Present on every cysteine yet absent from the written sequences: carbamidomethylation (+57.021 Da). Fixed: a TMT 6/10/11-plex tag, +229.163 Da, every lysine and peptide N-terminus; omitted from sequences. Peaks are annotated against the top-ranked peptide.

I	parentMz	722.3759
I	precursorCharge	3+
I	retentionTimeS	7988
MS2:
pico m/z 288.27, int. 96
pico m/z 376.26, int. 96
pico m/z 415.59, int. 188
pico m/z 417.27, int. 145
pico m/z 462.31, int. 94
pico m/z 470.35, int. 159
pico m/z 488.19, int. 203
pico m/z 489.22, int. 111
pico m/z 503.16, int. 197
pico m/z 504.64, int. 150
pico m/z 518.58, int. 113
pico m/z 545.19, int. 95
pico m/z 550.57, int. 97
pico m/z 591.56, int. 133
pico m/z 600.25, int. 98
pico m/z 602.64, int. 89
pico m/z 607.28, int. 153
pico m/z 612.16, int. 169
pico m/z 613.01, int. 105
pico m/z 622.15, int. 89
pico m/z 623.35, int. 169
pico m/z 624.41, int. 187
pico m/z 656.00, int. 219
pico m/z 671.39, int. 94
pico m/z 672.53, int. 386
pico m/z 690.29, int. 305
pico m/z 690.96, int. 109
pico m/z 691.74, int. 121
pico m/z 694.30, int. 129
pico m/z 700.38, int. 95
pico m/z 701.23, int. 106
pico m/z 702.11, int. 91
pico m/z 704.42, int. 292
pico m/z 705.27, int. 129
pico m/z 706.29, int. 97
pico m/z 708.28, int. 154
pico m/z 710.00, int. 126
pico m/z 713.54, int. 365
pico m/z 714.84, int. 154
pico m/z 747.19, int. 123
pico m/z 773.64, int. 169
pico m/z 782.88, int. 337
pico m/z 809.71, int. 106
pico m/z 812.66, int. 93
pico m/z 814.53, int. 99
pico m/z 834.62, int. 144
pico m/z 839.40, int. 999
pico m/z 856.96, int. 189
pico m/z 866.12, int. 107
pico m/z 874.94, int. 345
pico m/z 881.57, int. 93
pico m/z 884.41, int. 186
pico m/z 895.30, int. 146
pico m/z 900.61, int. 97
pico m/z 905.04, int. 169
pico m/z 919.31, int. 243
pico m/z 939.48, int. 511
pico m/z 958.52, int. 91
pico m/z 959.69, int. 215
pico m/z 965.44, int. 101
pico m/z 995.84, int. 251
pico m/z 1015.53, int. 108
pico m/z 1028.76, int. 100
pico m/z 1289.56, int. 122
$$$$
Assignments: y2 +LR at 288.27 | y3 +E at 417.27 | y4 +A at 488.19 | y8(2+) at 503.16 | b4 at 672.53 | b7 +ASQ at 958.52 | b10 +MAE at 1289.56 | b12(2+) +M(+15.99)Q at 782.88 | b13(2+) +L at 839.40 | b14(2+) +A at 874.94 | b15(2+) +E at 939.48 | y4-18 at 470.35 | b11-18(2+) at 710.00 | b14-18(2+) at 866.12
Candidate: LTDLASQMAEM(+15.99)QLAELR, 0.90
Formula: C88[13C]4H158N23[15N]O31S2
Monoisotopic mass: 2164.1071 Da
Share of listed intensity explained: 35%
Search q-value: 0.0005
Organism: Homo sapiens
Residues the ladder does not order: L1-L4, A5-Q7, M8-A9, M11-Q12, L16-R17

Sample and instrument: The sample material stems from Homo sapiens. Recorded for this sample: fraction: 17. Digested with trypsin. Spectra were acquired by CID fragmentation; the instrument was Orbitrap Fusion Lumos. MS2 resolution: low (0.5 m/z tolerance).